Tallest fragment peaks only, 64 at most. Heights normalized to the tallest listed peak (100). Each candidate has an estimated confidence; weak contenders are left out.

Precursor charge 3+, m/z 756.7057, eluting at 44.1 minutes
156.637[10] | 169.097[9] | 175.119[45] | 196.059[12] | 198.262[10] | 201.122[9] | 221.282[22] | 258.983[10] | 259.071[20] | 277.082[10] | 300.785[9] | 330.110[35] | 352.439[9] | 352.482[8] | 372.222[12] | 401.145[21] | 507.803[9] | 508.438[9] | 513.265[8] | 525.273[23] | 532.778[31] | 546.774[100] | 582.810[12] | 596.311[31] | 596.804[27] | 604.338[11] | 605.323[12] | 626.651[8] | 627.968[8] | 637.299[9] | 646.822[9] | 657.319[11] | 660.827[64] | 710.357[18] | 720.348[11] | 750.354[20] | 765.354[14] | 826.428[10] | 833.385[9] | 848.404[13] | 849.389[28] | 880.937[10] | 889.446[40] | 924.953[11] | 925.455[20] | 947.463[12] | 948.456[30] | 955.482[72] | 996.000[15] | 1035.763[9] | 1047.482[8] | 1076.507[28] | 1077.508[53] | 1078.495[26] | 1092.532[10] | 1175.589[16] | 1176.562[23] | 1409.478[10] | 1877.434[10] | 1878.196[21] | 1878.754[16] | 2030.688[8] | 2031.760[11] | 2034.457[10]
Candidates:
1. LQRDLEAEHVEVEDTTLN[Deamidated]R 0.98
Modified residues: deamidation on N18
Molecular formula: C94H154N28O37
Share of listed intensity explained: 43%
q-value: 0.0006
Source protein: BolA-like protein 2 (BOLA2, Q9H3K6)
Protein's organism: Homo sapiens
Stretches of unproven order: L1-A7, T15-N18
What each peak is: 546.774 (b9++), 955.482 (b8), 660.827 (b11++), 1077.508 (y9), 175.119 (y1), 596.311 (b10++), 948.456 (y8), 849.389 (y7), 1176.562 (y10), 710.357 (b12++), 605.323 (y5), 720.348 (y6), 657.319 (y11++), 826.428 (b7), 1092.532 (b9), 1047.482 (b18++)

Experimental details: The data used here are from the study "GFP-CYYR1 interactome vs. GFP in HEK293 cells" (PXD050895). This sample is of Homo sapiens origin. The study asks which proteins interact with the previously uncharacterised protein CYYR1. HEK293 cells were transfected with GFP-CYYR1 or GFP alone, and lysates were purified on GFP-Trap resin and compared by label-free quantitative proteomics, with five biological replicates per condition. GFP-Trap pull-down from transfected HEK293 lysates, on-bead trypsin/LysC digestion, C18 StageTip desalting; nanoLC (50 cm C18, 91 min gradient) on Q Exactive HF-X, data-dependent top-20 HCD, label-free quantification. Sample details: strain: HEK293; material: cell lysate; extract: GFP-Trap affinity pull-down. Protein cleavage by trypsin. Instrument: Q Exactive HF-X (fragmentation by HCD).